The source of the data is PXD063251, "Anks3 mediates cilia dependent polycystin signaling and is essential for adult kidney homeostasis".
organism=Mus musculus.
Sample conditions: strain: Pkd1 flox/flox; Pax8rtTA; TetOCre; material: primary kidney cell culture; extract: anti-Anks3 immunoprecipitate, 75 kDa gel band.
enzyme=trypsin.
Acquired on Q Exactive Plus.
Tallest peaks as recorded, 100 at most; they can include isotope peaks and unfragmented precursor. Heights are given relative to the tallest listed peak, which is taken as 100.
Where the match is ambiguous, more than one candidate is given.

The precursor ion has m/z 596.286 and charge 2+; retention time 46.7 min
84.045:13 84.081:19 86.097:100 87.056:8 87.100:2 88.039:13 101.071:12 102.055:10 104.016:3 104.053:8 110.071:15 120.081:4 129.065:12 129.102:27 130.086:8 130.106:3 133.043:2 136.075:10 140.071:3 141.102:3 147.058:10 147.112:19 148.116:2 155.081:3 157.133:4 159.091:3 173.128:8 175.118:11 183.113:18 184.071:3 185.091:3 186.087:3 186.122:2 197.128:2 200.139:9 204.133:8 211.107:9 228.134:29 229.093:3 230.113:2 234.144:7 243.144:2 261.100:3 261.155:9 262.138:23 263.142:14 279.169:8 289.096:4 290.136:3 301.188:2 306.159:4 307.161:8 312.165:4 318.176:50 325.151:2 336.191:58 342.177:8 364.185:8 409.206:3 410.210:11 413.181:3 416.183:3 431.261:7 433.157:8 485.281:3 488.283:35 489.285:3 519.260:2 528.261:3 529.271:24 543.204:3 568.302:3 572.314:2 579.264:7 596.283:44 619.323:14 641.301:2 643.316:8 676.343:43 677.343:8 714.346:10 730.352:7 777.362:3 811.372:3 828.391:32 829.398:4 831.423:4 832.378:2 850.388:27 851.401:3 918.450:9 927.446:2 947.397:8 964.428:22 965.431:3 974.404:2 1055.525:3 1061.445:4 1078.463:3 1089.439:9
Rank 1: LNNC[Propionamide]GMGIGGGK (prob. 90%)
Modified residues: propionamide on C4
Molecular formula: C47H82N16O16S2
Calculated monoisotopic mass: 1190.5536 Da
Bond coverage: 11 of 11
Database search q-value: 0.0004
Taxon: Mus musculus
Order not shown by the fragments: none
Annotated peaks: 84.081 immonium K-NH3, 86.097 immonium L/I, 87.056 immonium N, 87.100 immonium L/I M+1, 104.053 immonium M, 129.102 y1-H2O, 130.086 y1-NH3, 130.106 y1-H2O M+1, 147.112 y1, 148.116 y1 M+1, 186.122 y2-H2O, 200.139 a2, 204.133 y2, 211.107 b2-NH3, 228.134 b2, 229.093 int. NN, 243.144 y3-H2O, 261.100 int. NC[Propionamide]-CO, 261.155 y3, 289.096 int. NC[Propionamide], 318.176 y4, 325.151 b3-NH3, 342.177 b3, 431.261 y5, 488.283 y6, 489.285 y6 M+1, 596.283 p++, 619.323 y7, 676.343 y8, 677.343 y8 M+1, 850.388 y9, 947.397 y10-NH3, 964.428 y10, 965.431 y10 M+1, 1061.445 y11-NH3, 1078.463 y11